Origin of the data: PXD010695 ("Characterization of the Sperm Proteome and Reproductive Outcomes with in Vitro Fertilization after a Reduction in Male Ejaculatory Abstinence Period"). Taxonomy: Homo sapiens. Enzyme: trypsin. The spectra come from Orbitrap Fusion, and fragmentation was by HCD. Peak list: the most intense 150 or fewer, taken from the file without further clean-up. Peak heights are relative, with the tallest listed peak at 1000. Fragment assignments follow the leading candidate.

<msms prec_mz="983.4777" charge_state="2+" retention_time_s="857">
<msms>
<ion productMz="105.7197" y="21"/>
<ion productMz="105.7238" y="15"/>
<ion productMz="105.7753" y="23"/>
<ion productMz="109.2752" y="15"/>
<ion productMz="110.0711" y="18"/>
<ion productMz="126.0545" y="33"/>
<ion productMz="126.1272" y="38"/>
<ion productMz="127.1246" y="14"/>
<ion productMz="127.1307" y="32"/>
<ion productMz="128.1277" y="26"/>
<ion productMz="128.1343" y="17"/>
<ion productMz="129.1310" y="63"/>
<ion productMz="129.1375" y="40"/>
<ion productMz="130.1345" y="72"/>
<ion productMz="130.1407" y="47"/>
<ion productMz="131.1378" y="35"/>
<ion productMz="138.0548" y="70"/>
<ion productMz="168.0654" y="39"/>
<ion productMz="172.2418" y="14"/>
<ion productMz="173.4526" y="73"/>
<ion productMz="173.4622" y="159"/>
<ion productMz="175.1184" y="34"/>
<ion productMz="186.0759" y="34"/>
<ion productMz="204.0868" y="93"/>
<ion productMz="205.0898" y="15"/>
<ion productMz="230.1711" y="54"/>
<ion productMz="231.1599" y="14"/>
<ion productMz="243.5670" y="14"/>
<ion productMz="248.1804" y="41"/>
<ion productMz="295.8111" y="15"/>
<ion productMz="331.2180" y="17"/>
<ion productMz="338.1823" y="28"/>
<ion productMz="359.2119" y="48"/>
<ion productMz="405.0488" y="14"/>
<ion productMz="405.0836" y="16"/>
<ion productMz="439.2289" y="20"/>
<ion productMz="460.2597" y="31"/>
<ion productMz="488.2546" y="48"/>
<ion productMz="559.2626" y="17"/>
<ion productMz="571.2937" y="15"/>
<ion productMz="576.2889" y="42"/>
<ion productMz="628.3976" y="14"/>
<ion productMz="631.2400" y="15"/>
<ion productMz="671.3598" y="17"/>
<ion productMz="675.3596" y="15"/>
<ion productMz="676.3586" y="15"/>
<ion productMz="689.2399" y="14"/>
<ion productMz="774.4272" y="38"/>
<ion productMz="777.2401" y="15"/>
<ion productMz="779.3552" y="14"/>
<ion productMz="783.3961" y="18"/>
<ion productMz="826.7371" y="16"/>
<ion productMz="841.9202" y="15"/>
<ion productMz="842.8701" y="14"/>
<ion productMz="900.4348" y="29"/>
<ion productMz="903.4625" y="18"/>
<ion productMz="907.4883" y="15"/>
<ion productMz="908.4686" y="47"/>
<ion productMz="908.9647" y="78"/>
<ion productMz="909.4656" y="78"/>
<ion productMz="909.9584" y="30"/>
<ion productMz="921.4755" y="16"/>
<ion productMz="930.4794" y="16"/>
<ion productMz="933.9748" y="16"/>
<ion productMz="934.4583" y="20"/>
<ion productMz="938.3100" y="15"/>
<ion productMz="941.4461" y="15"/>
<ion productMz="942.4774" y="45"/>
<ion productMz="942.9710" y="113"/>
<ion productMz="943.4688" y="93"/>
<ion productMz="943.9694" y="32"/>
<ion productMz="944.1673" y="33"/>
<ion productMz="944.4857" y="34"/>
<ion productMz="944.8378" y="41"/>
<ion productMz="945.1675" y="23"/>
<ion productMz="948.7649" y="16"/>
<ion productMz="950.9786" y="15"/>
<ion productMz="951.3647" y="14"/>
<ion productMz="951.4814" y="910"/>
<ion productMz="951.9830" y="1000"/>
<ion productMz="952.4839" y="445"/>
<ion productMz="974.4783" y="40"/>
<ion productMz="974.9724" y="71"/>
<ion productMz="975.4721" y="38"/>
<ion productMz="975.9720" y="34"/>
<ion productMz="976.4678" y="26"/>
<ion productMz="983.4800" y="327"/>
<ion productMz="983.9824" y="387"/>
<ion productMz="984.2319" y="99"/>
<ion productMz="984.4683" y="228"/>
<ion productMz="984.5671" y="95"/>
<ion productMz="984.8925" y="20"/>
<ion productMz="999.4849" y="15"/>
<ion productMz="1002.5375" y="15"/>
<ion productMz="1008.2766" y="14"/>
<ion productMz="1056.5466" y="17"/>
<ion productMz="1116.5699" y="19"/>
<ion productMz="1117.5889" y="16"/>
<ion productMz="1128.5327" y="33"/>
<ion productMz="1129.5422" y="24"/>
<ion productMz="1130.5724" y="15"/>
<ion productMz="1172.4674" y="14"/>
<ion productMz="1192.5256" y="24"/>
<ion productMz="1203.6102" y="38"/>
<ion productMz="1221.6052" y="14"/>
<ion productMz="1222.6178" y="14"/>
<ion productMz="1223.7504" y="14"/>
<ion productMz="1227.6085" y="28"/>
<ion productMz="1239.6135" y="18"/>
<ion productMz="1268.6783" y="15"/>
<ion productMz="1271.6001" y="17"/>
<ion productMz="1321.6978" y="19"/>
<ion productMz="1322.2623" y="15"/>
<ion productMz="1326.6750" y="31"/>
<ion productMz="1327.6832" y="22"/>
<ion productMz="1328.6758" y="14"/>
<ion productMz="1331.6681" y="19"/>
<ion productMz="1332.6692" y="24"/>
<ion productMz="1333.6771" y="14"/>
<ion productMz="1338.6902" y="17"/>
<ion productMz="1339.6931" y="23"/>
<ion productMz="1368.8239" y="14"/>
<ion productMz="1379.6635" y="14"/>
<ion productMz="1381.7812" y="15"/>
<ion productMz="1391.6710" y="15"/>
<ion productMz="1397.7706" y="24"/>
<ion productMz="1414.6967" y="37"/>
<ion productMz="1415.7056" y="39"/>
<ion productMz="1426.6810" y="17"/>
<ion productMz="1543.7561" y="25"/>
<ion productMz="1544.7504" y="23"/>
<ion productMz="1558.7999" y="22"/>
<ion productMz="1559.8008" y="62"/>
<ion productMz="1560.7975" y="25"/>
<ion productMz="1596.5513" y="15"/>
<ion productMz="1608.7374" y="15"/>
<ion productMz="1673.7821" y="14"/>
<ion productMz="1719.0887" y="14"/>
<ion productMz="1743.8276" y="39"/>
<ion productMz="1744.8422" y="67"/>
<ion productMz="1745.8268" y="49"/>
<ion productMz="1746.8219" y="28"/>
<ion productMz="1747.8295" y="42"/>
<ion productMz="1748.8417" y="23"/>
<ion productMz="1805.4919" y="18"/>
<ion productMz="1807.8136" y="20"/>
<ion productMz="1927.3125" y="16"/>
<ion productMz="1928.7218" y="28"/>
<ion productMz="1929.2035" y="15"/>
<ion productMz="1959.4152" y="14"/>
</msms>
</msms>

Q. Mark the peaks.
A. 175.1184 = y1 +R, 338.1823 = y2 +Y, 439.2289 = y3 +T, 576.2889 = y4 +H, 675.3596 = y5 +V, 774.4272 = y6 +V, 903.4625 = y7 +E, 1002.5375 = y8 +V, 1116.5699 = y9 +N, 1203.6102 = y10 +S, 1331.6681 = y11 +Q, 359.2119 = b1 +(+229.16)-E, 488.2546 = b2 +E, 1192.5256 = b8, 559.2626 = y4-NH3, 1414.6967 = y12-CH4SO, 1543.7561 = y13-CH4SO, 571.2937 = b3-CH4SO, 1128.5327 = b8-CH4SO, 1227.6085 = b9-CH4SO, 1326.6750 = b10-CH4SO, 331.2180 = a1, 460.2597 = a2, 951.4814 = precursor-CH4SO++, 974.4783 = precursor-H2O++, 974.9724 = precursor-NH3++, 983.4800 = precursor++, 110.0711 = imm H, 230.1711 = cleaved tag, 126.1272 = tag reporter, 127.1246 = tag reporter, 127.1307 = tag reporter, 128.1277 = tag reporter, 128.1343 = tag reporter, 129.1310 = tag reporter, 129.1375 = tag reporter, 130.1345 = tag reporter, 130.1407 = tag reporter, 131.1378 = tag reporter, 951.9830 = precursor-CH4SO++ isotope, 952.4839 = precursor-CH4SO++ 2nd isotope, 975.4721 = precursor-NH3++ isotope, 975.9720 = precursor-NH3++ 2nd isotope, 976.4678 = precursor-NH3++ 3rd isotope, 983.9824 = precursor++ isotope, 1129.5422 = b8-CH4SO isotope, 1327.6832 = b10-CH4SO isotope, 1328.6758 = b10-CH4SO 2nd isotope, 1332.6692 = y11 isotope, 1333.6771 = y11 2nd isotope, 1415.7056 = y12-CH4SO isotope, 1544.7504 = y13-CH4SO isotope

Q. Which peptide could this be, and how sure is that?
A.
1. (+229.16)-EEM(+15.99)QSNVEVVHTYR (confidence 99%)